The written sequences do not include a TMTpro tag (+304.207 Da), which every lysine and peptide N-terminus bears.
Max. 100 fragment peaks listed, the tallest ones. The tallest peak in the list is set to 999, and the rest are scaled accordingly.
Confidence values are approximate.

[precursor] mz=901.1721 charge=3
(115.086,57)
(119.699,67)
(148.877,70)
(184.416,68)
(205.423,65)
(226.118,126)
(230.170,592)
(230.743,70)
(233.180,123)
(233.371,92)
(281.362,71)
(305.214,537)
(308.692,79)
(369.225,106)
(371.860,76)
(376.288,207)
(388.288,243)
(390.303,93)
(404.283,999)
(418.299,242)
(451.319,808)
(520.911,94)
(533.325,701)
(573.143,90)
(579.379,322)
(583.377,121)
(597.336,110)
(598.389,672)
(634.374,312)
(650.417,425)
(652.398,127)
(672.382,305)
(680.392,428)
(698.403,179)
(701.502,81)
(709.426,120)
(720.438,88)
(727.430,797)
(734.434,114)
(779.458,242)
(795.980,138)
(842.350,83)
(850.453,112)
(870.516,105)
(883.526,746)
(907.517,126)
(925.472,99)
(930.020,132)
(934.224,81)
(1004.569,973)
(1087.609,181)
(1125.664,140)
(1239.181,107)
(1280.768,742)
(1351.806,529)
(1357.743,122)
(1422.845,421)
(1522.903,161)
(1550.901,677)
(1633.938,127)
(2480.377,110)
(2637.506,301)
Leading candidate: ITDKVDAAQM[+15.9949]PQEAQK
Confidence: very high
Competing matches: none
Modified residues: oxidation on M10 | Calculated mass: 2700.4938 Da | Matched intensity: 44% | Cleavages seen: 13 of 15 | Organism: Mus musculus | Residues the ladder does not order: T2-D3, K4-V5
Identified fragments:
451.319: y1 +K
579.379: y2 +Q
650.417: y3 +A
779.458: y4 +E
907.517: y5 +Q
1004.569: y6 +P
418.299: b1 +I
634.374: b3 +TD
583.377: b5²⁺ +KV
1280.768: b6 +D
1351.806: b7 +A
1422.845: b8 +A
1550.901: b9 +Q
1087.609: y7-CH4SO
1357.743: y10-CH4SO
1633.938: b10-CH4SO
390.303: a1
1522.903: a9
305.214: tag ion

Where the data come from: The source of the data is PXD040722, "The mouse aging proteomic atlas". The sample originates from Mus musculus. Conditions of this sample: strain: C57BL/6J; genotype: wild type; mixed in run: ages 6, 15, 24 and 30 months. The digestion used trypsin. Instrument of acquisition: Orbitrap Fusion Lumos.